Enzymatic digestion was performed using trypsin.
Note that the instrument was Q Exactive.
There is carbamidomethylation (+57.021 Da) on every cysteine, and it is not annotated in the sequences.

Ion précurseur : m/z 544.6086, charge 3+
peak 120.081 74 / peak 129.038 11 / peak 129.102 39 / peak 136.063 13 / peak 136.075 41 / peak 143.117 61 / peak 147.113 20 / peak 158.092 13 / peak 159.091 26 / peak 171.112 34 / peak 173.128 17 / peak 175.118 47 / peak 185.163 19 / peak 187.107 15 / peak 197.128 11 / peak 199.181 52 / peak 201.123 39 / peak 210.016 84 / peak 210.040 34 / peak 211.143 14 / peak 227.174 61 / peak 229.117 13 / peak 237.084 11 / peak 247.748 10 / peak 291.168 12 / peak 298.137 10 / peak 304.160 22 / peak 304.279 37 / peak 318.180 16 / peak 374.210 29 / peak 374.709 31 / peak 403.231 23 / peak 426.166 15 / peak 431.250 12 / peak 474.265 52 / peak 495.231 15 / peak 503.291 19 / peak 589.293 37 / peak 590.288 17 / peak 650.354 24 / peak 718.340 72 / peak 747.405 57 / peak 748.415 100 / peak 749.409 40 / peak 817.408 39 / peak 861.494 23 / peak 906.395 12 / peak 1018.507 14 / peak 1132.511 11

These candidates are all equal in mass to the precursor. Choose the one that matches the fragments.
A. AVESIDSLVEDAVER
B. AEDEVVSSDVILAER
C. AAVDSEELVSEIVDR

(A)

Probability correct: 99%
Assigned peaks: {"a(2)": 143.117, "y(1)-NH3": 158.092, "b(2)": 171.112, "y(1)": 175.118, "y(2)": 304.160, "y(3)": 403.231, "y(4)": 474.265, "y(5)": 589.293, "y(6)": 718.340, "y(7)": 817.408}